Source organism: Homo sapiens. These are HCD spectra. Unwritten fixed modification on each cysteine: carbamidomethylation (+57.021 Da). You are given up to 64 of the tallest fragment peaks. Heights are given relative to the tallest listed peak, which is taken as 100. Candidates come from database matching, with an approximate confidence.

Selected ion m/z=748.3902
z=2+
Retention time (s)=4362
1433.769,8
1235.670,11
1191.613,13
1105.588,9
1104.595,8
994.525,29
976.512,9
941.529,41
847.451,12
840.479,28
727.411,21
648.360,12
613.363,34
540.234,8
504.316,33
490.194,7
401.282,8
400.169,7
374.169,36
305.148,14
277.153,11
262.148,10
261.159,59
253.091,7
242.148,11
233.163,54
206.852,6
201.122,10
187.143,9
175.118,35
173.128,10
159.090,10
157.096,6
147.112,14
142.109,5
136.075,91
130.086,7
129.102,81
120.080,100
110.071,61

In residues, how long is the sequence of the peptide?
Peptide length = 11 residues.

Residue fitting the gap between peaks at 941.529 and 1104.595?
Taking the difference yields 163.066, in agreement with tyrosine (Y), residue mass 163.063.

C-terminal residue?
Lysine, written K.

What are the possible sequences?
FLMYTRYFLNK
Estimated confidence: 0.99

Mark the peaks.
120.080 immonium F, 129.102 y1-H2O, 130.086 y1-NH3, 136.075 immonium Y, 147.112 y1, 233.163 a2, 261.159 b2, 840.479 y6, 941.529 y7, 1104.595 y8

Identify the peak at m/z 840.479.
Ion y6 is the peak at m/z 840.479: the last 6 residues (RYFLNK), charge 1+.

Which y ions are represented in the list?
y1, y6, y7 and y8.

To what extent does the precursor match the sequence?
Expected m/z 748.3919; deviation -2.3 ppm.

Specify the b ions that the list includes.
b2.